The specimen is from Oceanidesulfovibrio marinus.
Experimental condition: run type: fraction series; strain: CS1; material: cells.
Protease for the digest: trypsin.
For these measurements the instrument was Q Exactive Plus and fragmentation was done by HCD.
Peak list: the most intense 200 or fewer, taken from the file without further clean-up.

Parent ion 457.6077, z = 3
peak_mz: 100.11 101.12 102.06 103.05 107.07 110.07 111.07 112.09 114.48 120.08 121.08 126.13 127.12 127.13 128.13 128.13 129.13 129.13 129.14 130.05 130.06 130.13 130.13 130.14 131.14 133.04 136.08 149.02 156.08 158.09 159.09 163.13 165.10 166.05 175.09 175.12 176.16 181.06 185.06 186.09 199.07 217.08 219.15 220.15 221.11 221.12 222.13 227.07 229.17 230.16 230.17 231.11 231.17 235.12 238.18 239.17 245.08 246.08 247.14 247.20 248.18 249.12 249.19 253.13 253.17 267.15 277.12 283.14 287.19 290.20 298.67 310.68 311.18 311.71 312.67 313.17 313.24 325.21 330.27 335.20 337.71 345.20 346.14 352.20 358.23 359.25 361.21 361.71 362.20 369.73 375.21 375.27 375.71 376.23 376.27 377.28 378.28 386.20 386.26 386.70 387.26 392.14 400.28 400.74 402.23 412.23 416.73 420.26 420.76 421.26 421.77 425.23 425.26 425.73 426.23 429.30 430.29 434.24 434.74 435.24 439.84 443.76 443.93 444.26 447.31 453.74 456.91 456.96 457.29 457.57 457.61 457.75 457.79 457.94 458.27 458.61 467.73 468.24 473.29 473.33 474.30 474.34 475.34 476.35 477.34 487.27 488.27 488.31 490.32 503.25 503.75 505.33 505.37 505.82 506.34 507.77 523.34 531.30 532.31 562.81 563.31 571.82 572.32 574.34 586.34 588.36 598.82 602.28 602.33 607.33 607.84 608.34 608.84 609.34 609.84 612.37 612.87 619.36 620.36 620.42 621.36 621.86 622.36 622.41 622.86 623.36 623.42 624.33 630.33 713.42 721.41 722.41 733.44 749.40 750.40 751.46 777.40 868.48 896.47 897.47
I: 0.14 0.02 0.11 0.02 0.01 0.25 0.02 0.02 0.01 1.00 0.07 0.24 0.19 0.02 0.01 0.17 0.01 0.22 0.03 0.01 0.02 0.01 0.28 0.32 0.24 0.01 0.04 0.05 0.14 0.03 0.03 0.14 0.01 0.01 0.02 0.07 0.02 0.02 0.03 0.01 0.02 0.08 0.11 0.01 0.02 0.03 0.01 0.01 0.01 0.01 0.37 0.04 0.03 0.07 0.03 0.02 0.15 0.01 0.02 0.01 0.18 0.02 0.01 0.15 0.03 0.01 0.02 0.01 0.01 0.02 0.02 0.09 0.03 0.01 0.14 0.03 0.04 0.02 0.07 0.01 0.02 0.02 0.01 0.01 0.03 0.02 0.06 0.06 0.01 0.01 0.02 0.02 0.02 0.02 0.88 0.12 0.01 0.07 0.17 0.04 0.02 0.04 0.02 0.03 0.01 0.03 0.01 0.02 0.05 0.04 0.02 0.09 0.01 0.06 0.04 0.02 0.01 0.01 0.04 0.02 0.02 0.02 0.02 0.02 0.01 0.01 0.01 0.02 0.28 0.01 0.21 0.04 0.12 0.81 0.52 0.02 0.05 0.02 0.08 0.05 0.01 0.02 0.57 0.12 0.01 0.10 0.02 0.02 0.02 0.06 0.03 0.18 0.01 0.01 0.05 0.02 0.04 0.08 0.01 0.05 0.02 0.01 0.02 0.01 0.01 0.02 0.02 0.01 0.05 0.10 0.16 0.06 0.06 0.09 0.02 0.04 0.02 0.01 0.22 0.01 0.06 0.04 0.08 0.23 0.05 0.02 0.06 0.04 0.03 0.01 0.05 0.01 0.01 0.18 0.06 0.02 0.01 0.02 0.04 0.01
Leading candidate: FK[TMT6plex]DEFVK[TMT6plex] [confident]
Formula: C60[13C]8H105N11[15N]2O16 | Calculated monoisotopic mass: 1369.8011 Da | Bonds covered: 6 of 6 | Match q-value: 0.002 | Source protein: C4-dicarboxylate ABC transporter substrate-binding protein (DQK91_02430, A0A6P1ZLW4) | Measured neutral mass: 1369.801 Da | Order not fixed by the main ion series: none
Ion assignments: 120.08 F immonium; 376.27 y1+; 475.34 y2+; 230.17 whole tag; 130.14 reporter; 130.13 reporter; 126.13 reporter; 131.14 reporter; 622.41 y3+; 620.36 b3+; 129.13 reporter; 457.61 p+++; 127.12 reporter; 505.33 b2+; 749.40 b4+; 128.13 reporter; 245.08 internal DE; 476.35 y2+ iso1; 377.28 y1+ iso1; 219.15 internal FV-CO; 102.06 E immonium; 310.68 b3++; 425.23 y5-NH3++; 473.29 internal K[TMT6plex]D; 217.08 internal DE-CO; 121.08 F immonium iso1; 623.42 y3+ iso1; 750.40 b4+ iso1; 425.73 y5-NH3++ iso1; 621.36 b3+ iso1; 602.33 internal K[TMT6plex]DE; 721.41 a4+; 506.34 b2+ iso1; 612.37 y6++; 392.14 internal DEF; 896.47 b5+; 426.23 y5-NH3++ iso2; 311.18 b3++ iso1; 253.17 b2++; 231.17 whole tag iso1; 238.18 y2++; 129.14 reporter; 375.21 b4++; 376.23 y4++; 249.12 internal EF-CO; 247.14 internal FV; 127.13 reporter; 868.48 a5+; 359.25 y1-NH3+; 751.46 y4+; 277.12 internal EF; 488.31 b2-NH3+; 612.87 y6++ iso1; 375.71 b4++ iso1; 722.41 a4+ iso1; 733.44 y4-H2O+; 311.71 y3++; 897.47 b5+ iso1; 128.13 reporter; 220.15 internal FV-CO iso1; 129.13 reporter; 246.08 internal DE iso1; 130.13 reporter; 227.07 internal DE-H2O; 474.30 internal K[TMT6plex]D iso1; 378.28 y1+ iso2